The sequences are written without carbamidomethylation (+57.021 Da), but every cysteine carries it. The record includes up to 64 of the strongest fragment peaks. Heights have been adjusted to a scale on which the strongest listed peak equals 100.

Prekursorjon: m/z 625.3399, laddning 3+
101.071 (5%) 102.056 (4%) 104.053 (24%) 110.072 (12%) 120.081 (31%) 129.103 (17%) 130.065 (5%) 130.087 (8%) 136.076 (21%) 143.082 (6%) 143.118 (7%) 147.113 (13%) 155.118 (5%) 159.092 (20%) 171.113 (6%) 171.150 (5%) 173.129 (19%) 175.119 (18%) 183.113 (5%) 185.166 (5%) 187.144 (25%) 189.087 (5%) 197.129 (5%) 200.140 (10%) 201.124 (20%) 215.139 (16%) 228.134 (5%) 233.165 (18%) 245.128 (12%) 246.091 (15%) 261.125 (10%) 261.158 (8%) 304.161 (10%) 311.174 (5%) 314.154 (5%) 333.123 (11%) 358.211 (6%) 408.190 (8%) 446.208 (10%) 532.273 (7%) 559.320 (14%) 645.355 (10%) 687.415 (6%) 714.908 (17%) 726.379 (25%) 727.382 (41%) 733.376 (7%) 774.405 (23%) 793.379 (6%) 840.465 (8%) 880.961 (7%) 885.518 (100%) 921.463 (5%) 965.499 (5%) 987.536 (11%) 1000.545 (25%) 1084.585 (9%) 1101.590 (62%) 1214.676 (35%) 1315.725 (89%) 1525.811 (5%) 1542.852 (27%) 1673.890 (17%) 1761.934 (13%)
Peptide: LSMNITITDPTKAEAIR
Est. probability: 99%
Other possibilities: nothing close
Chemical formula: C80H140N22O27S
Error: -0.0 ppm
Protein match: T-complex protein 1 subunit alpha (Tb11.01.8510, Q381B0)
Position in protein: 205-221
Measured neutral mass: 1872.998 Da
Fragment matches: 885.518 y8+, 1315.725 y12+, 1101.590 y10+, 1214.676 y11+, 1542.852 y14+, 187.144 internal IT-CO, 1000.545 y9+, 104.053 imm(M), 201.124 b2+, 173.129 a2+, 175.119 y1+, 714.908 y13++, 1673.890 y15+, 215.139 internal IT, 246.091 internal MN, 559.320 y5+, 333.123 internal SMN, 446.208 b4+, 200.140 internal KA, 880.961 y16++, 687.415 y6+, 183.113 b2-H2O+, 314.154 b3-H2O+, 228.134 internal NI, 197.129 internal IT-H2O, 102.056 imm(E)

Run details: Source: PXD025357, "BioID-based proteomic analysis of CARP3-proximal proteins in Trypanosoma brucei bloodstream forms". The sample analysed here came from Trypanosoma brucei. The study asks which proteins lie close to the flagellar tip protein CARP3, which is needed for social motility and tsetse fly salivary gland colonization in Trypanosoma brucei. Recorded for this sample: material: cells; time: bloodstream form. The sample was digested using trypsin. Measurements were performed with Q Exactive as the instrument. Processing: isotope clusters collapsed and converted to charge 1; other peaks left as measured.